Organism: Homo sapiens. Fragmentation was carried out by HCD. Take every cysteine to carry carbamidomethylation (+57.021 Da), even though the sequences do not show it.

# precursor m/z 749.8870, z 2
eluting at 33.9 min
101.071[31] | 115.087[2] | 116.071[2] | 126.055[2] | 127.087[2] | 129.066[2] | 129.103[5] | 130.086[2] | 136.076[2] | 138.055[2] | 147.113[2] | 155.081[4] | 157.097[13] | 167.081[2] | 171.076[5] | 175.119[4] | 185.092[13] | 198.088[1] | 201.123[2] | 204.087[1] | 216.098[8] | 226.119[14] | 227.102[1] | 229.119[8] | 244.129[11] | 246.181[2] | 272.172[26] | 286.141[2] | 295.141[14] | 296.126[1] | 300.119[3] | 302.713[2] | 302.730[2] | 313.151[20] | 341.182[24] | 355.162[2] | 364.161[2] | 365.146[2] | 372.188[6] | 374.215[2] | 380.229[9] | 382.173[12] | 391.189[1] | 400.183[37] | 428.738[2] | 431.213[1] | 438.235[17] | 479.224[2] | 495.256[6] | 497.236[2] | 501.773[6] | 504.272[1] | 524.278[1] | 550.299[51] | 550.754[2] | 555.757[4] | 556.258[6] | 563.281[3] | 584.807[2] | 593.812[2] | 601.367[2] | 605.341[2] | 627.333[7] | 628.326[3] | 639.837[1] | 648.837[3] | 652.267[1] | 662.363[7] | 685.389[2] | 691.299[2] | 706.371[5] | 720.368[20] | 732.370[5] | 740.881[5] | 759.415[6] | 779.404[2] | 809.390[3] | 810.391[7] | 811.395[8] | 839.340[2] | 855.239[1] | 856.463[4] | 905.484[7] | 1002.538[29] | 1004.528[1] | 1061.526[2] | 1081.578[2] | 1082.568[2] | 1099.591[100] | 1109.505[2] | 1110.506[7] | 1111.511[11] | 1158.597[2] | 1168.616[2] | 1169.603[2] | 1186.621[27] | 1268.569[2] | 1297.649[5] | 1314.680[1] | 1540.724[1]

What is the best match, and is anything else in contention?
SPQSPPGKPQGPPPQ
Probability: 99%

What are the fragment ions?
101.071 (Q immonium); 127.087 (int PG-CO); 129.066 (y1-H2O); 155.081 (int PG); 157.097 (a2); 167.081 (b2-H2O); 185.092 (b2); 198.088 (int QS-H2O); 216.098 (int QS); 226.119 (y2-H2O); 227.102 (y2-NH3); 244.129 (y2); 295.141 (b3-H2O); 296.126 (b3-NH3); 313.151 (b3); 341.182 (y3); 372.188 (a4); 380.229 (int PPGK); 382.173 (b4-H2O); 400.183 (b4); 438.235 (y4); 479.224 (b5-H2O); 495.256 (y5); 497.236 (b5); 501.773 (y10++); 550.299 (y11++); 584.807 (y12-H2O++); 593.812 (y12++); 605.341 (int PPGKPQ); 628.326 (b13++); 648.837 (y13-H2O++); 706.371 (y14++); 720.368 (y7); 740.881 (prec-H2O++); 779.404 (b8); 905.484 (y9); 1002.538 (y10); 1082.568 (y11-NH3); 1099.591 (y11); 1158.597 (b12); 1168.616 (y12-H2O); 1169.603 (y12-NH3); 1186.621 (y12); 1297.649 (y13-NH3); 1314.680 (y13)

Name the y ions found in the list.
y2, y3, y4, y5, y7, y9, y10, y11, y12, y13 and y14.

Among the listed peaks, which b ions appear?
b2, b3, b4, b5, b8, b12 and b13.